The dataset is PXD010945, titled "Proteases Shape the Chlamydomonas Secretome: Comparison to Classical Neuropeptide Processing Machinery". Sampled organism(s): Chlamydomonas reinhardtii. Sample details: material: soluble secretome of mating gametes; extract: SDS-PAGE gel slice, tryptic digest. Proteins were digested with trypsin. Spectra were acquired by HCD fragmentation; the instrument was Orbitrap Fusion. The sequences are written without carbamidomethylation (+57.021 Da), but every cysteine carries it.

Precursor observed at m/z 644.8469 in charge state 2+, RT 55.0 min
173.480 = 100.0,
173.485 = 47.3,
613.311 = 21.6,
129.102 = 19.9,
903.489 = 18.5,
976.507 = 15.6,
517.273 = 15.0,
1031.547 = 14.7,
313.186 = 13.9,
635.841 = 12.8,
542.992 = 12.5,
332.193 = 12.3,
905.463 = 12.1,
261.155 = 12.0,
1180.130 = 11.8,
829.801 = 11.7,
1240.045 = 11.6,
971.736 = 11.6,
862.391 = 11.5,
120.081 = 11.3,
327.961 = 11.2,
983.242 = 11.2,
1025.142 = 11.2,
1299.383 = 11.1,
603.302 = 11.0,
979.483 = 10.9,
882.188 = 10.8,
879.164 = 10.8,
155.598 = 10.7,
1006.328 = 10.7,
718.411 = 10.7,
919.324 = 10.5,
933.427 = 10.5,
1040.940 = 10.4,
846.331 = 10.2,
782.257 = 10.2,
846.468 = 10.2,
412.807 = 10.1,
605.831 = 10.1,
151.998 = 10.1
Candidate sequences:
* SGLGAGTSAAALAGGK [very likely, 90%]
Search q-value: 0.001 | Residues the ladder does not order: S1-L3, G4-A5, T7-L12, G14-K16
Identified fragments:
  129.102 y1-H2O
  261.155 y3
  332.193 y4
  635.841 parent-H2O^2+
  846.468 y10
  903.489 y11
  1031.547 y13